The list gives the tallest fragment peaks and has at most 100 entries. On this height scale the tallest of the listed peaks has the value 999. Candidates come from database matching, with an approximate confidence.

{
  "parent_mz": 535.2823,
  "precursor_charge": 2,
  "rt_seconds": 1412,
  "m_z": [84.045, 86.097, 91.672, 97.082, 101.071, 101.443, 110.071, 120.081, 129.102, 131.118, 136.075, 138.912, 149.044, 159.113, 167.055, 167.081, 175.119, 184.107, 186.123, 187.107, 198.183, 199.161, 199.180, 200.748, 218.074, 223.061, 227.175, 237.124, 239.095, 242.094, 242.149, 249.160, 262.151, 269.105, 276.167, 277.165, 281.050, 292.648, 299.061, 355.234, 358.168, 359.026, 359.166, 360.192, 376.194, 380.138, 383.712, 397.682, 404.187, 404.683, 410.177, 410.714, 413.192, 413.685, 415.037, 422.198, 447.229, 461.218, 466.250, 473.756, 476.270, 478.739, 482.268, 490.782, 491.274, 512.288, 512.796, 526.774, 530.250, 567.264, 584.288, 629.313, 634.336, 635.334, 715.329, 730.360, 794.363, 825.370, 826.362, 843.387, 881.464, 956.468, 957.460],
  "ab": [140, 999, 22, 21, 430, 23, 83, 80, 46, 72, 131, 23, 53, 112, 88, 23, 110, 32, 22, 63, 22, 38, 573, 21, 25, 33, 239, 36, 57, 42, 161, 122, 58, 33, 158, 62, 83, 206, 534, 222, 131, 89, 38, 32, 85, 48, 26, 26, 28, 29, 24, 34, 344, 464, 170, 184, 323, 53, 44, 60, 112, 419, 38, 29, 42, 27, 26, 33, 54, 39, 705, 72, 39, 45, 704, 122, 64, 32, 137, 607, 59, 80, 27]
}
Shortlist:
1. ILQMHANSR [secure]
Modified residues: none
Theoretical neutral mass: 1068.5498 Da
Precursor mass error: +0.2 ppm
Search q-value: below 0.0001
Protein's organism: Bacillus atrophaeus
Labelled peaks: y_1 (175.119), y_2 (262.151), y_3 (376.194), y_4 (447.229), y_5 (584.288), y_5++ (292.648), y_6 (715.329), y_6++ (358.168), y_7 (843.387), y_7++ (422.198), y_8 (956.468), y_8++ (478.739), b_2 (227.175), b_3 (355.234), y_3-NH3 (359.166), y_5-NH3 (567.264), y_7-H2O (825.370), y_7-NH3 (826.362), y_7-H2O++ (413.192), y_7-NH3++ (413.685), a_2 (199.180), int(LQ) (242.149), int(MH) (269.105), int(HANS) (410.177), imm Q-NH3 (84.045), imm L/I (86.097), imm Q (101.071), imm H (110.071)

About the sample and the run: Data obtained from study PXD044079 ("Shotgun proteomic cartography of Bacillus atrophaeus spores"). This one is from Bacillus atrophaeus ATCC 9372. For digestion, trypsin was used. Instrument for these spectra: Q Exactive HF.